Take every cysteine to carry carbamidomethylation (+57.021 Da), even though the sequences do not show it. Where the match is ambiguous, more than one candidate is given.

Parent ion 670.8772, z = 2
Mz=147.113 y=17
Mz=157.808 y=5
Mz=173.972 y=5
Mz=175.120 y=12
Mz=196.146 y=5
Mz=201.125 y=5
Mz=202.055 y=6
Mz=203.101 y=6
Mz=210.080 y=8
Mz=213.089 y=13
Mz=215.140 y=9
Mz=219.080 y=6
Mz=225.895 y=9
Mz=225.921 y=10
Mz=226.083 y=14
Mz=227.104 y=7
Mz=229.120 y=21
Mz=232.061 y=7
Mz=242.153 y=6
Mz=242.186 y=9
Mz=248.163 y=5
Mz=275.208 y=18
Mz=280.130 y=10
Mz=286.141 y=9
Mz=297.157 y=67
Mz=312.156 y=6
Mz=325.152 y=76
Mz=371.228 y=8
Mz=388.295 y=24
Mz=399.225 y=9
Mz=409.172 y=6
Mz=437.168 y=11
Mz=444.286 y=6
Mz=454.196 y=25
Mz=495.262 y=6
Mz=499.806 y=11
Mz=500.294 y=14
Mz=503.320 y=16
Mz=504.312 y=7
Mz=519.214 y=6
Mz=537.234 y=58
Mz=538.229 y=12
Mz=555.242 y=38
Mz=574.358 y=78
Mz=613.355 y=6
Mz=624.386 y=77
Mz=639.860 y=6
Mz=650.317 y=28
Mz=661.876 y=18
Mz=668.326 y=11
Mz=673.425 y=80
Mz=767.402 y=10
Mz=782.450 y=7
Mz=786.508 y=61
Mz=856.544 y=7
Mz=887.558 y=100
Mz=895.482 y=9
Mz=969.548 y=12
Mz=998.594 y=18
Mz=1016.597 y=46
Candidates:
1) (-17.03)-QNVETLVADLKK 99%
Elemental formula: C59H101N15O20
Share of listed intensity explained: 75%
Measured neutral mass: 1339.740 Da
Order not shown by the fragments: Q1-N2
Fragment annotation: 147.113 [y1] | 275.208 [y2] | 388.295 [y3] | 503.320 [y4] | 574.358 [y5] | 673.425 [y6] | 786.508 [y7] | 887.558 [y8] | 444.286 [y8^2] | 1016.597 [y9] | 226.083 [b2] | 325.152 [b3] | 454.196 [b4] | 555.242 [b5] | 668.326 [b6] | 767.402 [b7] | 998.594 [y9-H2O] | 500.294 [y9-NH3^2] | 437.168 [b4-NH3] | 537.234 [b5-H2O] | 650.317 [b6-H2O] | 297.157 [a3] | 661.876 [parent-H2O^2] | 201.125 [VE-CO internal] | 215.140 [TL internal] | 229.120 [VE internal] | 242.186 [LK internal] | 286.141 [VAD internal] | 399.225 [LVAD internal]

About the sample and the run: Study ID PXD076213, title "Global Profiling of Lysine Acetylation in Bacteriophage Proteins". The proteins were cleaved with trypsin. The instrument in this experiment was Q Exactive HF; ions were fragmented by HCD.